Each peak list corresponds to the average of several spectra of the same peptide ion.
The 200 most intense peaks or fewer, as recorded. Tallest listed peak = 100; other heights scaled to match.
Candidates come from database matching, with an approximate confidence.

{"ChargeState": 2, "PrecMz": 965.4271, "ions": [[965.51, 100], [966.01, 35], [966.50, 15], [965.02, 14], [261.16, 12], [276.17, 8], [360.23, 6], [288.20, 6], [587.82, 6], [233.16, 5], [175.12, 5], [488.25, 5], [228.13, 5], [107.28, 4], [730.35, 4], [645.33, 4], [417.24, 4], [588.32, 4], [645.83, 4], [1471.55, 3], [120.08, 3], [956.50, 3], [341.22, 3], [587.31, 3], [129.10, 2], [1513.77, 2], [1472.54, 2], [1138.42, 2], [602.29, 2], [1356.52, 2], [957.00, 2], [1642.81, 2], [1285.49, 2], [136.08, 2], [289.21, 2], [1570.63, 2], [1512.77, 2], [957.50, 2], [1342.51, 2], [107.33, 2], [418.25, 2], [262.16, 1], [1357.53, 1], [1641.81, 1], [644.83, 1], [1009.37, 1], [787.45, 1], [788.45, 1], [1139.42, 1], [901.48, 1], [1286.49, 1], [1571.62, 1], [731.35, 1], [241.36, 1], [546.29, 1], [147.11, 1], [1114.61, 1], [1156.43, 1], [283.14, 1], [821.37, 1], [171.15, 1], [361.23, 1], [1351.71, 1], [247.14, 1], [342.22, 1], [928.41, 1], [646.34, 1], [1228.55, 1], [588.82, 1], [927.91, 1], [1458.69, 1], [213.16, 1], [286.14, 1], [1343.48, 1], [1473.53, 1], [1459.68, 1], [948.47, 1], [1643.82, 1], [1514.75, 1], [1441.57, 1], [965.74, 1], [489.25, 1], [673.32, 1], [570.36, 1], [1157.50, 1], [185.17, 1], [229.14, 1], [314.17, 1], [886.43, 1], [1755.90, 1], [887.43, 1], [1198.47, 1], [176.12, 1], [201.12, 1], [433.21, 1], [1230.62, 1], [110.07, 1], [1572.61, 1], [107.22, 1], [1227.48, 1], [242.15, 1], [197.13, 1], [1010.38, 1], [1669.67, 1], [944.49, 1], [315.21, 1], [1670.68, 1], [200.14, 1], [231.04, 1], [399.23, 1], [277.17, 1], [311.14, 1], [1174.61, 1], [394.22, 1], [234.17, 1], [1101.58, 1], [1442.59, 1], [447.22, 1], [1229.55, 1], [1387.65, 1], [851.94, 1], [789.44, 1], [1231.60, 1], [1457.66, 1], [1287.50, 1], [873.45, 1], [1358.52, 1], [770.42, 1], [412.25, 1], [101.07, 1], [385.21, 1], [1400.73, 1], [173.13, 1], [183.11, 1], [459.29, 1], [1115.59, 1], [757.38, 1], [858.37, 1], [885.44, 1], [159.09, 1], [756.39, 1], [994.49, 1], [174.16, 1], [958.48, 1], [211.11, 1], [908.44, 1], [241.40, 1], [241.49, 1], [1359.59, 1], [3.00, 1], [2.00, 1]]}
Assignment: LFVVDAFC[+305.0682]GANPDTR [very high, 99%]
Modified residues: glutathionylation on C8
Chemical formula: C82H124N22O28S2
Cleavages seen: 12 of 14
Source protein: Phosphoenolpyruvate carboxykinase (ATP) (pckA, P22259)
Location: 118-132
Species: Escherichia coli
Order not shown by the fragments: L1-F2, P12-D13
What each peak is: 120.08 = imm F, 175.12 = y1, 176.12 = y1 13C, 233.16 = a2, 234.17 = a2 13C, 261.16 = b2, 262.16 = b2 13C, 276.17 = y2, 277.17 = y2 13C, 283.14 = int(ANP), 286.14 = int(VDA), 314.17 = int(VVD), 360.23 = b3, 361.23 = b3 13C, 385.21 = int(VVDA), 433.21 = int(VDAF), 459.29 = b4, 488.25 = y4, 489.25 = y4 13C, 602.29 = y5, 673.32 = y6, 730.35 = y7, 731.35 = y7 13C, 1138.42 = y8, 1139.42 = y8 13C, 1285.49 = y9, 1286.49 = y9 13C, 1287.50 = y9 13C2, 1356.52 = y10, 1357.53 = y10 13C, 1358.52 = y10 13C2, 1471.55 = y11, 1472.54 = y11 13C, 1473.53 = y11 13C2, 1570.63 = y12, 1571.62 = y12 13C, 1572.61 = y12 13C2

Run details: Sample species: Escherichia coli. The technique used to fragment the peptides was HCD.